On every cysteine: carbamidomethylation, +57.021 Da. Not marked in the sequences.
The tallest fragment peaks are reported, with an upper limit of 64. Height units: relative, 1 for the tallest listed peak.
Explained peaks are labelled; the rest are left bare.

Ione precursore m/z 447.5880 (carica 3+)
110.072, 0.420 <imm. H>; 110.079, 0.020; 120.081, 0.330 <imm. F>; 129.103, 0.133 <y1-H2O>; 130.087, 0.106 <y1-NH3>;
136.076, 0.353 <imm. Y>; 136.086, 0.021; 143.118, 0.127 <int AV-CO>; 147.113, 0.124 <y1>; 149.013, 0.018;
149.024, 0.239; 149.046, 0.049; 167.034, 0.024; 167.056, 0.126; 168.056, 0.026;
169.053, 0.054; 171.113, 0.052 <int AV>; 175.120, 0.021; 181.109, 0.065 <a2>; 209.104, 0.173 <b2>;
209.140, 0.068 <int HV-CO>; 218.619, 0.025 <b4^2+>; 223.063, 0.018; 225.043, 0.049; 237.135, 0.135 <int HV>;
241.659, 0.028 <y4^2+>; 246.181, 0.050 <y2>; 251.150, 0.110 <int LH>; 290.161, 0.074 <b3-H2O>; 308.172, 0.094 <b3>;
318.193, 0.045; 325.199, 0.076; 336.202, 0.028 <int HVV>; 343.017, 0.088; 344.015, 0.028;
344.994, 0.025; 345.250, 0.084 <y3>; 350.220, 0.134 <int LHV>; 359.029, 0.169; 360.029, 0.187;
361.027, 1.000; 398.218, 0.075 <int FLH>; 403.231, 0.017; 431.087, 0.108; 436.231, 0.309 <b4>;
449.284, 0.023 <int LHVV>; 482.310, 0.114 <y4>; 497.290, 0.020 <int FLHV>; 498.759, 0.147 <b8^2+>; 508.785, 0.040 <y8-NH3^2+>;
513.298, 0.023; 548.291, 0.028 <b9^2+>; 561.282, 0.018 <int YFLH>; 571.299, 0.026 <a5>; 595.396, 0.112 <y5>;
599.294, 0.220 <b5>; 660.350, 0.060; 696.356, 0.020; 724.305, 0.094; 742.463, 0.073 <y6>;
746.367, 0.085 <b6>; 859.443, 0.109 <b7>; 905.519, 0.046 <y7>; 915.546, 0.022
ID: HAVQYFLHVVK
Confidence in the match: almost certain
Monoisotopic mass: 1339.7401 Da; Precursor mass error: +1.5 ppm; Matched intensity: 61%; Source protein: Vacuolar protein sorting-associated protein 4B (VPS4B, O75351); Taxon: Homo sapiens; Measured neutral mass: 1339.742 Da; Order not shown by the fragments: H1-A2

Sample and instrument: The material is from Homo sapiens. Fragmentation method: HCD.